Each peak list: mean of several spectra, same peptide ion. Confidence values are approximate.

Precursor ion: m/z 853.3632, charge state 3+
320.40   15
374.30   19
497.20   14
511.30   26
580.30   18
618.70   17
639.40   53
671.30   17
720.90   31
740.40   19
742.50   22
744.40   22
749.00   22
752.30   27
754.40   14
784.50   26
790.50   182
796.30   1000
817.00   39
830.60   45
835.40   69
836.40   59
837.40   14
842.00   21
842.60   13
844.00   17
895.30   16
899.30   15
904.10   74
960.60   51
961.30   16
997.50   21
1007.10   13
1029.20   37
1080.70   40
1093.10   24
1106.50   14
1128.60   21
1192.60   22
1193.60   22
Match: GDPECHLFYNEQQENDGAHAQR
Assignment confidence: 99%
Modifications: none; Molecular formula: C106H152N34O39S; Matched intensity: 75%; Protein's organism: Rattus norvegicus
Annotated peaks: y3 374.30; y4 511.30; y6 639.40; y13++ 749.00; b7 752.30; y7 754.40; y20-NH3+++ or y20-H2O+++ 790.50; y20+++ 796.30; y14++ 830.60; y15++ 904.10; y9 997.50; y17++ 1029.20; y18++ 1080.70; b19++ 1093.10; b20++ 1128.60; b21++ 1192.60; y20++ 1193.60

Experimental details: Taxonomy: Rattus norvegicus. The fragments were produced by CID. Expect fragment mass errors of up to 0.5 m/z.